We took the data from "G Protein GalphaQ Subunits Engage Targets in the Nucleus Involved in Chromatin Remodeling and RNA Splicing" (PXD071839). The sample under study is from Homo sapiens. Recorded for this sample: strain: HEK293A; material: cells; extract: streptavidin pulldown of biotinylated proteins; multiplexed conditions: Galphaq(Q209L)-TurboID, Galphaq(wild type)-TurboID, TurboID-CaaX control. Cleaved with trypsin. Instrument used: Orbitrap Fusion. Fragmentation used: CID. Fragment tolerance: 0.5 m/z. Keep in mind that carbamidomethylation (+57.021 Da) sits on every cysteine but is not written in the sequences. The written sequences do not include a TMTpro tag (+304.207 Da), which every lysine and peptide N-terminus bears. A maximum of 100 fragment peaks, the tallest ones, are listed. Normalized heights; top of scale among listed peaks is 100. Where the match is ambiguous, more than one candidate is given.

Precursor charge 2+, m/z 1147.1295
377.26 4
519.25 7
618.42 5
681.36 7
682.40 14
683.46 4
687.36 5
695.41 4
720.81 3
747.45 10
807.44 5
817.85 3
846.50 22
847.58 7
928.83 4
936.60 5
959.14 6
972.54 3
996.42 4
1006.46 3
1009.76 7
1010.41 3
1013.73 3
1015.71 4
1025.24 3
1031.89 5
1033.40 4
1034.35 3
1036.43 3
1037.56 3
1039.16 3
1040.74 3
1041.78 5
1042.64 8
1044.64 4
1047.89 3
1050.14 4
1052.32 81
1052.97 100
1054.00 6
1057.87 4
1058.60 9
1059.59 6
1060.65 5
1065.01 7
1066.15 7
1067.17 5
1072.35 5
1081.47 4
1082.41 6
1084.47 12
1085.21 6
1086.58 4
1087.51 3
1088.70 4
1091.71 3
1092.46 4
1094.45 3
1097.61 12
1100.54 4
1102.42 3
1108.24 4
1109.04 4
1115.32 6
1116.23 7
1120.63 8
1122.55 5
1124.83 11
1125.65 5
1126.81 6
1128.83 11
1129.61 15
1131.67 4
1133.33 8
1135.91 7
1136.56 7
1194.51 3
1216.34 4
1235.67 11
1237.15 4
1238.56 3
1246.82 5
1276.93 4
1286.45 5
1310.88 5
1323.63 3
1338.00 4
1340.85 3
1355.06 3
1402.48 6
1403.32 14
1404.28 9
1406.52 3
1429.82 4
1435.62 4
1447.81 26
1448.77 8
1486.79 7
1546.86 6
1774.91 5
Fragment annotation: y11 = 1447.81 | b5 = 846.50 | a8 = 1129.61 | y9 = 1235.67 | b4 = 747.45 | b7 = 1058.60 | y11 M+1 = 1448.77 | b5 M+1 = 847.58 | b2 = 519.25 | b11 = 1486.79 | y8 = 1136.56 | b7 M+1 = 1059.59 | y12 = 1546.86 | y5 = 807.44 | b3 = 618.42 | y14 = 1774.91 | y11-H2O = 1429.82
Leading candidate: VDVEVPDVSLEGP(+15.99)EGK
Conf.: very low
Measured neutral mass: 2292.244 Da